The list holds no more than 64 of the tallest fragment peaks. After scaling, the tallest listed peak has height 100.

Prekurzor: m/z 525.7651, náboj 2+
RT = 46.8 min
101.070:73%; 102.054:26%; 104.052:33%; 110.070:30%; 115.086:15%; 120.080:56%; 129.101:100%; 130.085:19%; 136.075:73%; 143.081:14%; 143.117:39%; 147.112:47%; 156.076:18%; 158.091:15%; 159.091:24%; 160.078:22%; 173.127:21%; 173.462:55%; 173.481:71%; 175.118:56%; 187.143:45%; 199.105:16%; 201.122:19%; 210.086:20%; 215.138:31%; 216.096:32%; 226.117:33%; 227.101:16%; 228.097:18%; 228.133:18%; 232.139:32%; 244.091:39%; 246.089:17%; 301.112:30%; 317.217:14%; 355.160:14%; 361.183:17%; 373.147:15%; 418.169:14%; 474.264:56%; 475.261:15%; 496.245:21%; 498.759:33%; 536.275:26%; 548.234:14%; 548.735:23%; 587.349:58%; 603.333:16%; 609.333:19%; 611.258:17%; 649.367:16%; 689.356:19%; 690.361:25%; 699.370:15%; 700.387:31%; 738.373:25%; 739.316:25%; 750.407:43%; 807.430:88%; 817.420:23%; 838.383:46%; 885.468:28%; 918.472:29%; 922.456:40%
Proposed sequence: (+57.02)-ADGYILEGR (85%)
Modified residues: carbamidomethylation on the N-terminus
Formula: C45H71N13O16
Calculated mass: 1049.5142 Da
Mass error: +1.4 ppm
Cleavages seen: 8 of 8
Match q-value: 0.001
Annotated peaks:
101.07	a1
102.05	imm E
136.08	imm Y
158.09	y1-NH3
175.12	y1
216.10	a2
232.14	y2
244.09	b2
301.11	b3
361.18	y3
474.26	y4
587.35	y5
750.41	y6
807.43	y7
922.46	y8

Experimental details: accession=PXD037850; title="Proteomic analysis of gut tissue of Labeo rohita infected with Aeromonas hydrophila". The sample under study is from Labeo rohita. Protein cleavage by trypsin. Instrument: Orbitrap Fusion; fragmentation: HCD.